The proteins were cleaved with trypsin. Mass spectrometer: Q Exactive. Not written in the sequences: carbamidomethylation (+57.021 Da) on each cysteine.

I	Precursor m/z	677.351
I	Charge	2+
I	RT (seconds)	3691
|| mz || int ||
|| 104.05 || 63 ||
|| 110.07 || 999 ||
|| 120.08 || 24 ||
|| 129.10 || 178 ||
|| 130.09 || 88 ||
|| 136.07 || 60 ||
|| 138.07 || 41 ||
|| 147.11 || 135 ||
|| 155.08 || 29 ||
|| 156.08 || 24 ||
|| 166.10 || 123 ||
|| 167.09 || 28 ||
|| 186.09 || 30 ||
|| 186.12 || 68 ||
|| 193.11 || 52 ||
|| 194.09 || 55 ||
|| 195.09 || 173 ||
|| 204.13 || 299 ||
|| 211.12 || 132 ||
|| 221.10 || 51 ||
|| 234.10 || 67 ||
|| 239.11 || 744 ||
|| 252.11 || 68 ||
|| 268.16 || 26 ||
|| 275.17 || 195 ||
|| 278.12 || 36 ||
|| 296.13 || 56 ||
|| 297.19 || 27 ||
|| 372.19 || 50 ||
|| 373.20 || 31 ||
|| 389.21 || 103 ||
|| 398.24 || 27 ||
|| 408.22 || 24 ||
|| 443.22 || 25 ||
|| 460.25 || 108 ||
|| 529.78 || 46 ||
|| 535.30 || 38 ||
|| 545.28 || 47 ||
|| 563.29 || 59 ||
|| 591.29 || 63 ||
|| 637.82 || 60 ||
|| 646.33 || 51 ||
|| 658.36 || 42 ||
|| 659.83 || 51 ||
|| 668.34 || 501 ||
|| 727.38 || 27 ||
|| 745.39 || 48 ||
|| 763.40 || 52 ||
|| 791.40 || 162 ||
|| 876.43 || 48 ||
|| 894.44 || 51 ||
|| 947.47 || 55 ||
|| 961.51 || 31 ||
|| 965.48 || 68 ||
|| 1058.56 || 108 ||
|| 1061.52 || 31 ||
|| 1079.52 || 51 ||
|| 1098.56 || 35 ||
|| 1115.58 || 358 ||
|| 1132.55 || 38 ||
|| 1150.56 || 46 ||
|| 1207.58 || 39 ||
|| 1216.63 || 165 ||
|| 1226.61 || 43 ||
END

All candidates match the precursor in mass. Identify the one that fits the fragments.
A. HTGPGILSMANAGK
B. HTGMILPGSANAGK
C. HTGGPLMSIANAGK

A, HTGPGILSMANAGK. Matched b and y ions: 21 for A, 16 for B and 18 for C.

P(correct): 0.99
Peak identities: 110.07 [imm. H], 239.11 [b2], 668.34 [parent-H2O^2+], 1115.58 [y12], 204.13 [y2], 275.17 [y3], 129.10 [y1-H2O], 1216.63 [y13], 791.40 [y8], 147.11 [y1], 211.12 [a2], 460.25 [y5], 1058.56 [y11], 389.21 [y4], 130.09 [y1-NH3], 965.48 [b10], 186.12 [y2-H2O], 104.05 [imm. M], 591.29 [y6], 563.29 [b6], 296.13 [b3], 947.47 [b10-H2O], 763.40 [b8], 894.44 [b9], 1079.52 [b11], 221.10 [b2-H2O], 372.19 [y4-NH3], 876.43 [b9-H2O], 745.39 [b8-H2O], 545.28 [b6-H2O], 529.78 [y11^2+], 1150.56 [b12], 658.36 [b7-H2O], 1207.58 [b13], 1132.55 [b12-H2O], 535.30 [a6], 278.12 [b3-H2O], 1098.56 [y12-NH3], 961.51 [y10], 373.20 [b8-H2O^2+], 1061.52 [b11-H2O], 186.09 [int. AN], 155.08 [int. GP], 268.16 [int. PGI], 443.22 [y5-NH3]